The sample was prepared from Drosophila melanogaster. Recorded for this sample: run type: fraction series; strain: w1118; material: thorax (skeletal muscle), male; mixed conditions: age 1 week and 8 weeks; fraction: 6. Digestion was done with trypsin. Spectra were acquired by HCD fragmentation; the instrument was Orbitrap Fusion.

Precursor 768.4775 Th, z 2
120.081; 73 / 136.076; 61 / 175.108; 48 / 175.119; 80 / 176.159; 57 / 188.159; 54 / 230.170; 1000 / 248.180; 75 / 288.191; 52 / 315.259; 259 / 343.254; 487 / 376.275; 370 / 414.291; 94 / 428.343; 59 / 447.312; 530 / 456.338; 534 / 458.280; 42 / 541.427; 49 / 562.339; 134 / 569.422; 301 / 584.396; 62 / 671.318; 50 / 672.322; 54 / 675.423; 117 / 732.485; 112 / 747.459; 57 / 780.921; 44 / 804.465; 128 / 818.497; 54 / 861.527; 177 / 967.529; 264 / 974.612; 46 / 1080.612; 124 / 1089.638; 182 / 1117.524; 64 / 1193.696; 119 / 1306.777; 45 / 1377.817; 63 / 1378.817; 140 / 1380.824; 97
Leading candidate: [+229.1629]-LLIYELDAK[+229.1629]
ID confidence: 0.99
PTMs: a TMT 6/10/11-plex tag on the N-terminus and a TMT 6/10/11-plex tag on K9
Elemental formula: C67[13C]8H124N12[15N]2O19
Theoretical neutral mass: 1534.9376 Da
Explained intensity: 79%
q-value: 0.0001
Source protein: BcDNA.LD23634 (BcDNA.LD23634, Q9V3Y5)
Taxon: Drosophila melanogaster
Neutral mass: 1534.940 Da
Stretches of unproven order: none
Assigned peaks:
m/z 376.275: y1
m/z 447.312: y2
m/z 562.339: y3
m/z 675.423: y4
m/z 804.465: y5
m/z 967.529: y6
m/z 1080.612: y7
m/z 1193.696: y8
m/z 343.254: b1
m/z 456.338: b2
m/z 569.422: b3
m/z 732.485: b4
m/z 861.527: b5
m/z 974.612: b6
m/z 1089.638: b7
m/z 315.259: a1
m/z 428.343: a2
m/z 541.427: a3
m/z 136.076: Y immonium
m/z 230.170: intact tag